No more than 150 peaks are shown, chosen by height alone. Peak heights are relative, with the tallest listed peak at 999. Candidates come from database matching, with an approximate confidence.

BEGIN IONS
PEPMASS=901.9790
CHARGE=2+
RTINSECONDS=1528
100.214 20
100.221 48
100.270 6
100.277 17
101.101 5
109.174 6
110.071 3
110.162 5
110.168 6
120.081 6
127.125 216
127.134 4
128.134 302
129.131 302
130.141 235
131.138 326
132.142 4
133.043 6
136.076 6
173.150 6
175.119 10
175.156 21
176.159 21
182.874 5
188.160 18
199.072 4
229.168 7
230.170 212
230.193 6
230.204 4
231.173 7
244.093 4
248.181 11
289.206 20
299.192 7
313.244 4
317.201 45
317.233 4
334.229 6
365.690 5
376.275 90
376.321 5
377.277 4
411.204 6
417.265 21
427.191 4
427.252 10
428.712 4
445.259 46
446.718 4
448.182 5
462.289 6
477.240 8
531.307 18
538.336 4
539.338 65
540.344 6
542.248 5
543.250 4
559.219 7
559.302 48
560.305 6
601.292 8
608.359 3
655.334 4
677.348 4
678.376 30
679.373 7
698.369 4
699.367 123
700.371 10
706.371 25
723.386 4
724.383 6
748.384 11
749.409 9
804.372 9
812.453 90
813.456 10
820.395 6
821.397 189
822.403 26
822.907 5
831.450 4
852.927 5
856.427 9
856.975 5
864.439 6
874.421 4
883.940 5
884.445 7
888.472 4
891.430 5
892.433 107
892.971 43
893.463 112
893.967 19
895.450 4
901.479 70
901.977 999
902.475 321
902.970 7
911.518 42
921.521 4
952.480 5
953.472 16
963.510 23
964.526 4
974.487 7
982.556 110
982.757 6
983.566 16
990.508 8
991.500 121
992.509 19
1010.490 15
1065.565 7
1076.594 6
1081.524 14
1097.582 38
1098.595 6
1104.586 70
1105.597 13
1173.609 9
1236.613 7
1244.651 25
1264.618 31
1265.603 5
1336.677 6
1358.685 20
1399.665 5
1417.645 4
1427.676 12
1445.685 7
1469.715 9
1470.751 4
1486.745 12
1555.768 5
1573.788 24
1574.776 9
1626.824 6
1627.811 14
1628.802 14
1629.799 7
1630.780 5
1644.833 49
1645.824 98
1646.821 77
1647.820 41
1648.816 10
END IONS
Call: (tmt)-SQNFDAVIC(cam)YK(tmt)
Probability: 99%
Mods: a TMT 6/10/11-plex tag on the N-terminus, carbamidomethylation on C9 and a TMT 6/10/11-plex tag on K11
Monoisotopic mass: 1801.9439 Da
Precursor mass error: -0.2 ppm
Matched intensity: 83%
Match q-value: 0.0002
Protein's organism: Gallus gallus
Observed mass: 1801.943 Da
Residues whose order the peaks leave open: none
Fragment annotation: p^2 (901.977), reporter ion (131.138), p^2 M+1 (902.475), reporter ion (128.134), reporter ion (129.131), reporter ion (130.141), reporter ion (127.125), tag ion (230.170), b5 (821.397), y3 (699.367), b7 (991.500), p-NH3^2 (893.463), y6 (982.556), b6 (892.433), y4 (812.453), y1 (376.275), b8 (1104.586), y2 (539.338), b3 (559.302), b2 (445.259), b1 (317.201), p-H2O^2 (892.971), y5 (911.518), y7 (1097.582), b9 (1264.618), a4 (678.376), b5 M+1 (822.403), y8 (1244.651), b4 (706.371), a7 (963.510), a2 (417.265), y9 (1358.685), a1 (289.206), p-NH3^2 M+1 (893.967), b7 M+1 (992.509), a3 (531.307), y6 M+1 (983.566), b8 M+1 (1105.597), y10 (1486.745), b10 (1427.676), y3 M+1 (700.371), b2-H2O (427.252), y4 M+1 (813.456), y10-NH3 (1469.715), b5-NH3 (804.372), a9 (1236.613), a4 M+1 (679.373), tag ion M+1 (231.173), p^2 M+2 (902.970), y2 M+1 (540.344), imm(C(cam)) (133.043), a6 (864.439), imm(F) (120.081), y7 M+1 (1098.595), a8 (1076.594), b3 M+1 (560.305), imm(Y) (136.076), NFDA internal (448.182), b6-H2O (874.421), reporter ion (127.134), y1 M+1 (377.277), reporter ion M+1 (132.142)

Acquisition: The analysed material came from Gallus gallus. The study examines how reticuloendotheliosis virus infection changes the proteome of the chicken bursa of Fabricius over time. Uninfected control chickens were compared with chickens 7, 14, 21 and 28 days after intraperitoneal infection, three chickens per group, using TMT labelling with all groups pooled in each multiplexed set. Sample details: strain: specific-pathogen-free chicken; material: bursa of Fabricius; fraction: 5. For digestion, trypsin was used. MS2 spectra: HCD, acquired on Q Exactive Plus.